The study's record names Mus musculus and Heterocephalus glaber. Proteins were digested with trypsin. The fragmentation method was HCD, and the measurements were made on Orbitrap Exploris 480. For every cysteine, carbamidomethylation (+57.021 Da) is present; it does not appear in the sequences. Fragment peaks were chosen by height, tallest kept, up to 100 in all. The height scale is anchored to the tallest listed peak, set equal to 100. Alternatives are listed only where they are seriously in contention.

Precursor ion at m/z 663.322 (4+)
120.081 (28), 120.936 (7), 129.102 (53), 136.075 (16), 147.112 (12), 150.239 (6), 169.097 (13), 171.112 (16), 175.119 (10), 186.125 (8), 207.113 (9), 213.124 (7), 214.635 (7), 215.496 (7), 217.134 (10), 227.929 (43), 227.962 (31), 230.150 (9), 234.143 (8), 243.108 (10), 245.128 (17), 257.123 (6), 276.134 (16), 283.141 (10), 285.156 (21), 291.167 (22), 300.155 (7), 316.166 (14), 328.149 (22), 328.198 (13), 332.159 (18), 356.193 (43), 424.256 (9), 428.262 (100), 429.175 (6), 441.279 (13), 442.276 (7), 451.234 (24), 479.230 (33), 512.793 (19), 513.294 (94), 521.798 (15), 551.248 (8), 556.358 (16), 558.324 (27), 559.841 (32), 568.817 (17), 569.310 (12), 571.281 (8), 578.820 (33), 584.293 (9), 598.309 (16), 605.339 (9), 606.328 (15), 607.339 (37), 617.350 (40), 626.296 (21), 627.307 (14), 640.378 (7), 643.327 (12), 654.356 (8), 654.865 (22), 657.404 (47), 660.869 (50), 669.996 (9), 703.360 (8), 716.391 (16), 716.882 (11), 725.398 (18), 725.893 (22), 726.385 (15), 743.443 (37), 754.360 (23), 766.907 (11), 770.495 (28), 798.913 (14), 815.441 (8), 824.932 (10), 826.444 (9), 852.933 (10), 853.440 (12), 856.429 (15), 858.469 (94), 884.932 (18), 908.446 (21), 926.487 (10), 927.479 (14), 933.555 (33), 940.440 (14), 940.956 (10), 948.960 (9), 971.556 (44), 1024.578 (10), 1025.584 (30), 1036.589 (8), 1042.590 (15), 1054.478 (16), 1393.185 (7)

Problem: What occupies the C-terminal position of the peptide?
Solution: Arginine, i.e. R.

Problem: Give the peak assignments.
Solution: y1+ +R 175.119; y4+ +PGV 428.262; y4++ 214.635; y5+ +K 556.358; y5+++ 186.125; y6+ +T 657.404; y7+ +I 770.495; y8+ +Y 933.555; y10++ +GK 559.841; y11++ +N(deam) 617.350; y12++ +S 660.869; y13++ +E 725.398; y14++ +M(ox) 798.913; y15++ +D 856.429; y15+++ 571.281; y16++ +G 884.932; y17++ +Q 948.960; b2+ +FP 245.128; b3+ +A 316.166; b4+ +Y 479.230; b5+ +F 626.296; b6+ +Q 754.360; b9+ +QGD 1054.478; y6-NH3+ 640.378; y13-H2O++ 716.391; y13-NH3++ 716.882; y14-CH4SO++ 766.907; y16-CH4SO++ 852.933; y17-NH3++ 940.440; a2+ 217.134; a4+ 451.234; internal PAY 332.159; internal QQGD 429.175; immonium F 120.081; immonium Y 136.075; y13++ iso1 725.893; y16-CH4SO++ iso1 853.440

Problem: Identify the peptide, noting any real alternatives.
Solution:
#1 FPAYFQQGDM(ox)ESN(deam)GKYITKPGVR (98%)

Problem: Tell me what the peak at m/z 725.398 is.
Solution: The m/z 725.398 peak is y13++, meaning the last 13 residues (ESNGKYITKPGVR), charge 2+.

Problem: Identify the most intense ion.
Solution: At m/z 428.262 the ion is y4+, which denotes the last 4 residues (PGVR), charge 1+.

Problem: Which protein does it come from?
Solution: Glucose-6-phosphate isomerase (Gpi, A0AAX6RH59, Heterocephalus glaber), residues 374 to 396; it is shared, with other genes numbering 1.